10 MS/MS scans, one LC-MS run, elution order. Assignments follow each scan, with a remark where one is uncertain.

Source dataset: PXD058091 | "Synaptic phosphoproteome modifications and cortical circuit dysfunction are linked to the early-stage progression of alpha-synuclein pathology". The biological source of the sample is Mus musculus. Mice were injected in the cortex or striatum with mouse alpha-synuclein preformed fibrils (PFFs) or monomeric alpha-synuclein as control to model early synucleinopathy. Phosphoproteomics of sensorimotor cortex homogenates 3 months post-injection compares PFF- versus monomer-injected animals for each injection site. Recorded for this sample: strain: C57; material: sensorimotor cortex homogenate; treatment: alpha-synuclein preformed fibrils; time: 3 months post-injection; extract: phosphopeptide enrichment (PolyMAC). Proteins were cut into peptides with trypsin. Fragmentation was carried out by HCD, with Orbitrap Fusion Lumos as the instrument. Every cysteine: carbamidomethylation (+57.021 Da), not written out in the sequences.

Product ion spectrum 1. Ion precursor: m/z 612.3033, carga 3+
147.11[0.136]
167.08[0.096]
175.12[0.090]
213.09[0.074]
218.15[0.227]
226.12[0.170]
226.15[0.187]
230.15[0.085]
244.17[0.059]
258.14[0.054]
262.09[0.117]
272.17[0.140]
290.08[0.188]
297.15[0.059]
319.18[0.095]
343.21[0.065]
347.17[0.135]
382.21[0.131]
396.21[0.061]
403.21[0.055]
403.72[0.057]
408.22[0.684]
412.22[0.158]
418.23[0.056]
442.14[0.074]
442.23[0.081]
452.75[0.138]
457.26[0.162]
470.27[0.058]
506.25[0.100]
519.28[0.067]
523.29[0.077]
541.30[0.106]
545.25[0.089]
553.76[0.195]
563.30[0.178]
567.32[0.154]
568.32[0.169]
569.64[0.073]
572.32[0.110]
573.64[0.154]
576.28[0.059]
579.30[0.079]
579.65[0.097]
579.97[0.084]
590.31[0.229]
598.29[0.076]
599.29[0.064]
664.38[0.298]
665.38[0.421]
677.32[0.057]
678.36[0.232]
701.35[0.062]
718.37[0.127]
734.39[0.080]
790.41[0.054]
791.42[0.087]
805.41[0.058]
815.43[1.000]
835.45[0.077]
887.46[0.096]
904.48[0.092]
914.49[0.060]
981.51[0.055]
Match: SS(ph)PKPDTKVPQATAEAK (0.55); else S(ph)SPKPDTKVPQATAEAK (0.40)
Taxon: Mus musculus
Labelled peaks, taking the likeliest candidate:
- y1+, 147.11
- y2+, 218.15
- internal PQA, 297.15
- b4-H3PO4+, 382.21
- y8++, 408.22
- b8-H3PO4++, 412.22
- y4+, 418.23
- internal KPDT, 442.23
- y5+, 519.28
- internal PDTKV, 541.30
- y11++, 572.32
- p-H3PO4+++, 579.65
- y6+, 590.31
- y13++, 678.36
- y7-NH3+, 701.35
- y7+, 718.37
- y8+, 815.43
- y9+, 914.49

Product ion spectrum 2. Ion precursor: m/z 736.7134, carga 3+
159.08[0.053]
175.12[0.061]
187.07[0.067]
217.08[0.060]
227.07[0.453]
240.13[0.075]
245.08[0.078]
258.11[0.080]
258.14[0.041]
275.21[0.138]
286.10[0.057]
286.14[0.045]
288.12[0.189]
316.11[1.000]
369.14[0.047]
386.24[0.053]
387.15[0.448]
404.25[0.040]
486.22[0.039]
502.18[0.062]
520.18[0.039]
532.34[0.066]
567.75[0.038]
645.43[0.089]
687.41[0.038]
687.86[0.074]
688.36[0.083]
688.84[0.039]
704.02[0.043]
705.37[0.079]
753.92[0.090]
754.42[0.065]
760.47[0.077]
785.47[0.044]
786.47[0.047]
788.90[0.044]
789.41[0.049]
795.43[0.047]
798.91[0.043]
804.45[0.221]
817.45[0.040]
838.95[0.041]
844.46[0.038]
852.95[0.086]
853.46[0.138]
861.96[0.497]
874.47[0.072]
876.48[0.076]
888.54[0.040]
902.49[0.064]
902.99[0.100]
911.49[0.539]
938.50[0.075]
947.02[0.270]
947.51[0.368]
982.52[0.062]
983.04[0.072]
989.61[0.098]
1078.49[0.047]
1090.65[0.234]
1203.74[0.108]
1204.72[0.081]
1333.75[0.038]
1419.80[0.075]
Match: no confident match

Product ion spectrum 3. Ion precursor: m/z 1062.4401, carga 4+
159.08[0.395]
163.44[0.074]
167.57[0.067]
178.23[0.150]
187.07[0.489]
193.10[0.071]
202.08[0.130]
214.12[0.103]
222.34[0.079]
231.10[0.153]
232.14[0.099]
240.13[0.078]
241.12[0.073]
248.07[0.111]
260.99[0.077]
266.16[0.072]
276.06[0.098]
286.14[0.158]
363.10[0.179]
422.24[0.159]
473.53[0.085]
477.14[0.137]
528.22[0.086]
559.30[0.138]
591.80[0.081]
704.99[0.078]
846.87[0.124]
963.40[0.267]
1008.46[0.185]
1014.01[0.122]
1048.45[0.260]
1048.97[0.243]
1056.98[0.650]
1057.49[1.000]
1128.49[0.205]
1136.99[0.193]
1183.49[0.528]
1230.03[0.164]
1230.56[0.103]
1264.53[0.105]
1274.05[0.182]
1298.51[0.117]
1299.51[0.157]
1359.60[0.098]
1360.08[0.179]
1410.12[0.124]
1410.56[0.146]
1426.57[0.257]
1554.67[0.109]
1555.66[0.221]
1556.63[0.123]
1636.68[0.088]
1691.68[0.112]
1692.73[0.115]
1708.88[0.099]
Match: DAVNSCDITEYCTGDSGQCPPNLHKQDGYSCNQNQGR selected as M+1 (0.65); else DAVNSCDITEYCTGDSGQ(deam)CPPNLHKQDGYSCNQNQGR (0.15); else DAVN(deam)SCDITEYCTGDSGQCPPNLHKQDGYSCNQNQGR (0.10)
Taxon: Mus musculus
Labelled peaks, taking the likeliest candidate:
- a2+, 159.08
- b2+, 187.07
- internal NS, 202.08
- internal VN, 214.12
- internal TE, 231.10
- y2+, 232.14
- internal SC, 248.07
- internal HK, 266.16
- internal CD, 276.06
- b3+, 286.14
- internal SCD, 363.10
- internal PPNL, 422.24
- internal NSCD, 477.14
- internal PPNLH, 559.30
- y18+++, 704.99
- y8+, 963.40
- y17++, 1008.46
- y18-NH3++, 1048.45
- y18++, 1056.98
- y18++ iso1, 1057.49
- y19-NH3++, 1128.49
- y19++, 1136.99
- y10+, 1183.49
- y22-NH3++, 1264.53
- y11+, 1298.51
- y11+ iso1, 1299.51
- y12+, 1426.57
- y13+, 1554.67

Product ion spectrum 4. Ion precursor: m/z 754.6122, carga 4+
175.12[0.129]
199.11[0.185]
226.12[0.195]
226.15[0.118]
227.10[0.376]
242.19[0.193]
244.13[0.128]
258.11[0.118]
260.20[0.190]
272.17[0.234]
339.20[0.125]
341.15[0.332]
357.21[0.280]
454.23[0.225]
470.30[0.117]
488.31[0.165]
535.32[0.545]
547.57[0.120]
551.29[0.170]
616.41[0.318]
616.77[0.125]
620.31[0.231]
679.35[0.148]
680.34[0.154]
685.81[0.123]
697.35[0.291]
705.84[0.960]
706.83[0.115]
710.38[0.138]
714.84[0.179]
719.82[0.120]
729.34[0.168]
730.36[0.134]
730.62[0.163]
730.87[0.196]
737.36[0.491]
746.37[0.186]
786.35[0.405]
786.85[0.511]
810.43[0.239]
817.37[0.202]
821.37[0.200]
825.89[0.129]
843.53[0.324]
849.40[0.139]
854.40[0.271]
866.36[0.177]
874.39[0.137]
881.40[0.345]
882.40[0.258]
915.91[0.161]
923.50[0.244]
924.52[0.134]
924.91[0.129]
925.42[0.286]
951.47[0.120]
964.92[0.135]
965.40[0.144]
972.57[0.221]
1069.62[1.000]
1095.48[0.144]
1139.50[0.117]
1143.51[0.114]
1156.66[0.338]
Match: IKN(deam)GHSPERPTASDCQS(ph)PENIKDILK (0.90)
Calculated mass: 3014.4169 Da | Cleavages seen: 10 of 25 | Taxon: Mus musculus
Labelled peaks:
- b4-NH3++, 199.11
- internal PE, 227.10
- b2+, 242.19
- internal KN(deam), 244.13
- y2+, 260.20
- b3-H2O+, 339.20
- internal PEN, 341.15
- b3+, 357.21
- internal PENI, 454.23
- y4-H2O+, 470.30
- y4+, 488.31
- y9++, 535.32
- b5+, 551.29
- y5+, 616.41
- b6-H2O+, 620.31
- b13-NH3++, 680.34
- internal PENIKD, 697.35
- b14-H2O++, 737.36
- b14++, 746.37
- b15-H2O++, 817.37
- y7+, 843.53
- b16-H2O++, 881.40
- b17-H3PO4++, 924.91
- y24+++, 925.42
- b17-NH3++, 965.40
- y8+, 972.57
- y9+, 1069.62

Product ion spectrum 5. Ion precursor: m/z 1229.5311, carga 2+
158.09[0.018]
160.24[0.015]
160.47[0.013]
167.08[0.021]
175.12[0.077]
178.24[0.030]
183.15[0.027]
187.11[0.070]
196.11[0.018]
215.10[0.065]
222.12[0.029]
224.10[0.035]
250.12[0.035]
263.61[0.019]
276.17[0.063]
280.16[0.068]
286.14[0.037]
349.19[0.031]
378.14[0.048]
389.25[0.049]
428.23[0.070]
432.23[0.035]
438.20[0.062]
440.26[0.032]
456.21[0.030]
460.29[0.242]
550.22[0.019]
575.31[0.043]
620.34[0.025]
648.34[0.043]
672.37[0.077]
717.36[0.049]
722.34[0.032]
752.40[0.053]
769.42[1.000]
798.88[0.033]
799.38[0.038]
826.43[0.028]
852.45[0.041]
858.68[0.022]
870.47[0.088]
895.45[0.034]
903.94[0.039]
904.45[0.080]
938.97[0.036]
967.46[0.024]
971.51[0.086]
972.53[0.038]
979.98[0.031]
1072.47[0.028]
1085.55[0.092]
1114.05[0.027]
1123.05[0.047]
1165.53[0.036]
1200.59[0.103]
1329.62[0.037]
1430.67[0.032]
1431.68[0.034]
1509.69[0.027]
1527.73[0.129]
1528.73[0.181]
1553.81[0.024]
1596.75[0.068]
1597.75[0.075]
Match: DVAT(ph)SPISPT(ph)EN(deam)NTTPPDALTR (0.85)
Calculated mass: 2457.0350 Da | Cleavages seen: 14 of 21 | Taxon: Mus musculus
Labelled peaks:
- y1-NH3+, 158.09
- y1+, 175.12
- a2+, 187.11
- b2+, 215.10
- y2+, 276.17
- b3+, 286.14
- y3+, 389.25
- b5-H3PO4+, 456.21
- y4+, 460.29
- y5+, 575.31
- y6+, 672.37
- y7-NH3+, 752.40
- y7+, 769.42
- y15-H3PO4++, 798.88
- y15-H3PO4++ iso1, 799.38
- y8-H2O+, 852.45
- y8+, 870.47
- y17-H3PO4++, 903.94
- y17-H3PO4++ iso1, 904.45
- y9+, 971.51
- y10+, 1085.55
- y11+, 1200.59
- y12+, 1329.62
- y15-H3PO4+, 1596.75
- y15-H3PO4+ iso1, 1597.75

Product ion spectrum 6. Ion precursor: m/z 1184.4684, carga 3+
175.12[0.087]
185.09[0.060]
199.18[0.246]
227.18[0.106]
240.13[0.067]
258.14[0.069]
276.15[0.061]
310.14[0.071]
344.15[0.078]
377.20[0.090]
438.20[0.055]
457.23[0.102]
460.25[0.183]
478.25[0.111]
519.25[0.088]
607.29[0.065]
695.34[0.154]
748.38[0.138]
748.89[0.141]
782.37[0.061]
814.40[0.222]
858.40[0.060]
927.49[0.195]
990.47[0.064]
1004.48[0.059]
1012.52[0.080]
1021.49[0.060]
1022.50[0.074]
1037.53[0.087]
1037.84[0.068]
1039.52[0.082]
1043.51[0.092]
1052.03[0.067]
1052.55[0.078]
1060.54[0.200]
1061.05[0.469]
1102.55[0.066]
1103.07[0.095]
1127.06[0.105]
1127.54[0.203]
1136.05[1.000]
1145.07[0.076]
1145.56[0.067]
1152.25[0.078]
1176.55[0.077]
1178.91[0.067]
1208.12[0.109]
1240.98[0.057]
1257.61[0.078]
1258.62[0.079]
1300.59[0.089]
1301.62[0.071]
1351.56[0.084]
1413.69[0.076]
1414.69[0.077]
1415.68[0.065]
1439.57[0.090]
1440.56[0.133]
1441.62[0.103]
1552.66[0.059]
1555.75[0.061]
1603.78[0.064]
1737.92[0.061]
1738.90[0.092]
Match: LLDDISN(deam)GYDDTEDGGHT(ph)LGDCSYSYETTEK (0.40); else LLDDISNGY(ph)DDTEDGGHTLGDCSYSYETTEK selected as M+1 (0.15); else LLDDIS(ph)NGYDDTEDGGHTLGDCSYSYETTEK selected as M+1 (0.15); else LLDDISNGYDDTEDGGHT(ph)LGDCSYSYETTEK selected as M+1 (0.10)
Labelled peaks, taking the likeliest candidate:
- a2+, 199.18
- b2+, 227.18
- y2-H2O+, 258.14
- y2+, 276.15
- y3+, 377.20
- b4+, 457.23
- y4+, 478.25
- y5+, 607.29
- y12+, 1439.57
- y13+, 1552.66

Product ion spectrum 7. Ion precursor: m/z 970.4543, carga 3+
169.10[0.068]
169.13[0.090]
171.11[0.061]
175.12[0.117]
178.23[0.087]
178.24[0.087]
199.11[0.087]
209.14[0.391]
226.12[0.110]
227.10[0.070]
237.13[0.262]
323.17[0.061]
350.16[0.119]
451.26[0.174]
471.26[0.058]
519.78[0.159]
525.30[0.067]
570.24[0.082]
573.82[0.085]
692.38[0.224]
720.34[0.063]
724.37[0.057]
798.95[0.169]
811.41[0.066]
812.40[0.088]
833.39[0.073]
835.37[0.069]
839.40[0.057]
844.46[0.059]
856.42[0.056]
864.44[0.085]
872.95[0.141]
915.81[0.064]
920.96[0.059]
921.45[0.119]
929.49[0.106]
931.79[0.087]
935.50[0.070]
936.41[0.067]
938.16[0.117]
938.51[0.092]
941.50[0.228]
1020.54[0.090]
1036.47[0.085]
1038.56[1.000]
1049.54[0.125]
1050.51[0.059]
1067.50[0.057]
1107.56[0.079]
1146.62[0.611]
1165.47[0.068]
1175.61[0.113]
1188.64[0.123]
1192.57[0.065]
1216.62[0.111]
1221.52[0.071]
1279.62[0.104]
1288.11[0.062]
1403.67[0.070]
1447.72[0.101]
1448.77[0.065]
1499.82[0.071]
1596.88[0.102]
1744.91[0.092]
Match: STPMNPANTIRKMHSGNS(ph)VSQRPYR (0.30)
Labelled peaks:
- y1+, 175.12

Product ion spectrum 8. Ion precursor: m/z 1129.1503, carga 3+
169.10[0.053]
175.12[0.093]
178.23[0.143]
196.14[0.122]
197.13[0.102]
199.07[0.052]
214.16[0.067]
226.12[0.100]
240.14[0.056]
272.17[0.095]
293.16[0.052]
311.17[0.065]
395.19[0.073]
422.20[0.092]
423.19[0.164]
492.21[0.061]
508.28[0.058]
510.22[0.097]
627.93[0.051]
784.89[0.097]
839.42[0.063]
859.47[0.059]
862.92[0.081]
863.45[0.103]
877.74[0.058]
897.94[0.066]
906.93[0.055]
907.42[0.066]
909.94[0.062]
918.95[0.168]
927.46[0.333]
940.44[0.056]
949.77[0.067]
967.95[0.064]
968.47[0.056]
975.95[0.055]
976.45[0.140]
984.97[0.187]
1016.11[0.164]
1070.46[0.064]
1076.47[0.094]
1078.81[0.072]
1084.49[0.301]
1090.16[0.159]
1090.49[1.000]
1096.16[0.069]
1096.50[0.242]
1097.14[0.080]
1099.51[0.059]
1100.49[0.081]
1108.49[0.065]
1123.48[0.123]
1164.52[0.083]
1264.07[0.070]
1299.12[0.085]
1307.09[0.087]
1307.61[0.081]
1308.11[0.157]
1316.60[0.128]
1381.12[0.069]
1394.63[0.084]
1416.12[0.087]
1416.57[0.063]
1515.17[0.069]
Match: QLSESES(ph)SLEMDDERYFNEMSAQGLRPR selected as M+1 (0.25); else QLSESESS(ph)LEMDDERYFNEMSAQGLRPR selected as M+1 (0.20); else QLS(ph)ESESSLEMDDERYFNEMSAQGLRPR selected as M+1 (0.20); else Q(deam)LS(ph)ESESSLEMDDERYFNEMSAQGLRPR (0.10)
Labelled peaks, taking the likeliest candidate:
- y1+, 175.12
- a2+, 214.16
- y2+, 272.17
- b3-H2O+, 311.17
- y9++, 508.28
- y13++, 784.89
- y15-NH3++, 918.95
- y15++, 927.46
- y16-NH3++, 976.45
- y16++, 984.97
- p-H3PO4+++, 1096.16
- p-H3PO4+++ iso1, 1096.50
- y18-NH3++, 1099.51
- y21-NH3++, 1264.07
- y22-H3PO4++, 1307.09

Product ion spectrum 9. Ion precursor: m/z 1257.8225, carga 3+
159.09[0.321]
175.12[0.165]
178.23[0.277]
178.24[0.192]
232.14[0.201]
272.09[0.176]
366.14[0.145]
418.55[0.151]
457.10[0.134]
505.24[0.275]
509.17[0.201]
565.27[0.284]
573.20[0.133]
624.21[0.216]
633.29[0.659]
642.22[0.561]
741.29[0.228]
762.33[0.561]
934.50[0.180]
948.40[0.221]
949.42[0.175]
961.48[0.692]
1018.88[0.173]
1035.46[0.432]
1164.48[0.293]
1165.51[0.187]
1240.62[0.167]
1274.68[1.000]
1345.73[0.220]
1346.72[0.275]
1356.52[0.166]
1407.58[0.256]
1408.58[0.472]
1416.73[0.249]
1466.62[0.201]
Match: SSDSWDVWGSGS(ph)ASNNKNSN(deam)SDGWESWEGASGEGR selected as M+1 (0.15); else SSDSWDVWGSGS(ph)ASNNKN(deam)SNSDGWESWEGASGEGR selected as M+1 (0.10); else SSDSWDVWGSGS(ph)ASNN(deam)KNSNSDGWESWEGASGEGR selected as M+1 (0.10); else SSDSWDVWGSGS(ph)ASN(deam)NKNSNSDGWESWEGASGEGR selected as M+1 (0.10)
Labelled peaks, taking the likeliest candidate:
- imm(W), 159.09
- y1+, 175.12
- y2+, 232.14
- b3-H2O+, 272.09
- y5+, 505.24
- y7+, 633.29
- y8+, 762.33
- y9+, 948.40
- y10+, 1035.46
- b11+, 1164.48
- y13+, 1407.58
- y13+ iso1, 1408.58

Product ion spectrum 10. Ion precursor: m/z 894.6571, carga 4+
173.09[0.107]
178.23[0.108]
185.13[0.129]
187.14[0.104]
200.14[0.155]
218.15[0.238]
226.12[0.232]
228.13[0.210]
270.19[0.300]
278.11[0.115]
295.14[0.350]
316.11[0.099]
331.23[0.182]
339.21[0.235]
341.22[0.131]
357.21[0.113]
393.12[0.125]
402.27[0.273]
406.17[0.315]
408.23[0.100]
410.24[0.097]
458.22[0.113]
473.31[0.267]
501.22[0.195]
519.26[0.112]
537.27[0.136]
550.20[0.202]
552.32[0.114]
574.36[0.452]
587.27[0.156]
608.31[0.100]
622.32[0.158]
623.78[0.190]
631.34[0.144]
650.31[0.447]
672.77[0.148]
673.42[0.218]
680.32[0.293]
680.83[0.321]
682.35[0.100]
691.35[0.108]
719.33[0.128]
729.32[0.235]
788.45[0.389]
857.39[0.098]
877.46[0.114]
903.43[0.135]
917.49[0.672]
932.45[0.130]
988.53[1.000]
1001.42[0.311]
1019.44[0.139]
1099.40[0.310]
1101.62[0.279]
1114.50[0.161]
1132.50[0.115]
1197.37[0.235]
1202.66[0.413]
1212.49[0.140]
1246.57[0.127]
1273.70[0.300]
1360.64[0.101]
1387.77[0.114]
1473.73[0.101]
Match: RLS(ph)NVS(ph)S(ph)SGSINLLES(ph)PQLATLAEDVTAALAK (0.35); else RLS(ph)NVS(ph)SS(ph)GSINLLES(ph)PQLATLAEDVTAALAK (0.30); else RLS(ph)NVSS(ph)S(ph)GSINLLES(ph)PQLATLAEDVTAALAK (0.10); else RLS(ph)NVS(ph)SSGS(ph)INLLES(ph)PQLATLAEDVTAALAK (0.10)
Taxon: Mus musculus
Labelled peaks, taking the likeliest candidate:
- internal AT, 173.09
- internal LA, 185.13
- y2-H2O+, 200.14
- y2+, 218.15
- internal PQ, 226.12
- internal IN, 228.13
- b2+, 270.19
- internal AED, 316.11
- y3+, 331.23
- internal INL, 341.22
- internal ATLA, 357.21
- internal S(ph)PQ, 393.12
- y4+, 402.27
- internal PQLA, 410.24
- y5+, 473.31
- b5-H3PO4+, 552.32
- y6+, 574.36
- b5+, 650.31
- b12-H3PO4++, 672.77
- y7+, 673.42
- b6-H3PO4+, 719.33
- b13-H3PO4++, 729.32
- y8+, 788.45
- y9+, 917.49
- y10+, 988.53
- y11+, 1101.62
- b10-H2O+, 1197.37
- y12+, 1202.66
- y13+, 1273.70